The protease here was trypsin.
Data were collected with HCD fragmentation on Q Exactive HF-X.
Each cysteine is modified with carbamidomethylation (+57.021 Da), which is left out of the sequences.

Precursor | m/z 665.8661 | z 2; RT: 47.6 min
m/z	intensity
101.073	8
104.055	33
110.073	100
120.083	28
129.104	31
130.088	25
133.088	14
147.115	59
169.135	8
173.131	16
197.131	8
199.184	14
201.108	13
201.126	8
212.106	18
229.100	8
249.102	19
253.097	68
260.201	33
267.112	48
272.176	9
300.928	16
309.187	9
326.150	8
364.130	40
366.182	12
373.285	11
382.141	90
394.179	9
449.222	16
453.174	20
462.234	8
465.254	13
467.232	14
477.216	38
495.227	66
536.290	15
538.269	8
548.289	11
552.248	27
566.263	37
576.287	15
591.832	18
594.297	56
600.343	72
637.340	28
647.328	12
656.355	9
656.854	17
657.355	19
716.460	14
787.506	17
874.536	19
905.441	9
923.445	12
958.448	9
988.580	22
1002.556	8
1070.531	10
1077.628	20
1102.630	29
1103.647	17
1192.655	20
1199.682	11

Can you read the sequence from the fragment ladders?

Charge 2+ and m/z 665.8661 put the neutral mass of the precursor at 1329.718 Da.

y-ion ladder, read starting at the C-terminus, from H2O plus a proton (19.018):
y1 147.115: +128.097 = K
y2 260.201: +113.086 = L/I
y3 373.285: +113.084 = L/I
y ion 716.460: +343.175 = an unassigned stretch
y ion 787.506: +71.046 = A
y ion 874.536: +87.030 = S
y ion 988.580: +114.044 = N
y ion 1102.630: +114.050 = N
y ion 1199.682: +97.052 = P
From the last y ion to the whole peptide (MH+): 131.04 = M

b ions read from the N-terminal end; the starting point is a proton (1.007):
b2 229.100: +228.093 = a gap consistent with D + L/I, or E + V, or M + P, or N + N
b ion 958.448: +729.348 = an unassigned stretch
Interval from the last b ion to the full peptide (MH+ less H2O): 354.27 = an unassigned stretch

The steps fix MPNNSA<343.175>LLK, where a mass stands for residues that they leave open. Leu and Ile weigh the same, so both are written L.

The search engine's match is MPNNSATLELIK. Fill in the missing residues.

343.175 = TLE (calculated 343.174)
Total: 1329.696 Da calculated, 1329.718 Da from the precursor.

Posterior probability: 0.99
Labelled peaks: 600.343: y11²⁺ | 147.115: y1 | 260.201: y2 | 104.055: immonium M | 129.104: y1-H2O | 1102.630: y10 | 130.088: y1-NH3 | 988.580: y9 | 874.536: y8 | 657.355: p-NH3²⁺ | 591.832: y11-NH3²⁺ | 787.506: y7 | 656.854: p-H2O²⁺ | 716.460: y6 | 201.108: a2 | 373.285: y3 | 1199.682: y11 | 958.448: b9 | 229.100: b2 | 326.150: int(PNN)